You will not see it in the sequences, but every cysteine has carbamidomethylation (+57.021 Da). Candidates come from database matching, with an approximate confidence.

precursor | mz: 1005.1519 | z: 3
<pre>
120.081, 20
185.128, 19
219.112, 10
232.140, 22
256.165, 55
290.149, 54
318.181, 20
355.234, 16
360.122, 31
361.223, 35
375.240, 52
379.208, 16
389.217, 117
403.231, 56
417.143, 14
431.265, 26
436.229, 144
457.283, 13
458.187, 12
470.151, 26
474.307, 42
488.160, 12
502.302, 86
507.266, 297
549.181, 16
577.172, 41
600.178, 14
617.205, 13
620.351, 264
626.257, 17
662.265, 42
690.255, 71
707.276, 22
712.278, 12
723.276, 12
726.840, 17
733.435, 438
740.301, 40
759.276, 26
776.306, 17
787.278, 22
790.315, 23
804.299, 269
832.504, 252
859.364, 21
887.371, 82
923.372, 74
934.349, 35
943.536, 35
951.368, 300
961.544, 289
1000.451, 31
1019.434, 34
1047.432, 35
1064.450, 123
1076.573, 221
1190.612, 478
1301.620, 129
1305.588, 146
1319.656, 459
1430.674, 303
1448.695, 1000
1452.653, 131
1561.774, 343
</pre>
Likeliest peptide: IAAFVPM[Oxidation]DGCLNFIEENDEVLIAGFGR - 0.99
Modified residues: oxidation on M7
Molecular formula: C134H205N33O42S2
Calculated mass: 3012.4361 Da
Precursor error: -0.7 ppm
Intensity explained: 74%
Backbone bonds with an ion: 18 of 26
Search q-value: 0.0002
Protein: 40S ribosomal protein S23 (PPAR00522_LOCUS13621, A0A7S0V388)
Precursor neutral mass: 3012.434 Da
Order not shown by the fragments: I1-A2, P6-N12, G26-R27
Matched peaks: 232.140 (y2), 379.208 (y3), 436.229 (y4), 507.266 (y5), 620.351 (y6), 733.435 (y7), 832.504 (y8), 961.544 (y9), 1076.573 (y10), 1190.612 (y11), 1319.656 (y12), 1448.695 (y13), 1561.774 (y14), 185.128 (b2), 256.165 (b3), 403.231 (b4), 502.302 (b5), 1305.588 (b12), 1452.653 (b13), 943.536 (y9-H2O), 375.240 (a4), 474.307 (a5), 219.112 (internal AF), 290.149 (internal AAF), 318.181 (internal AFV), 355.234 (internal LIAG), 360.122 (internal PM[Oxidation]D), 389.217 (internal AAFV), 417.143 (internal PM[Oxidation]DG), 458.187 (internal NDEV), 488.160 (internal EEND), 577.172 (internal PM[Oxidation]DGC), 690.255 (internal PM[Oxidation]DGCL), 120.081 (immonium F)

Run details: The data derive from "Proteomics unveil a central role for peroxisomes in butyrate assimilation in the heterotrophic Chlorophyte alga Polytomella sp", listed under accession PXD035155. The sample was sourced from Polytomella sp. SAG 198.80. Conditions of this sample: strain: SAG 198.80; material: cells; medium: HBP medium with butyrate (1 gC/L); time: exponential growth phase. Cleaved with trypsin. Measurements were performed with Q Exactive HF as the instrument.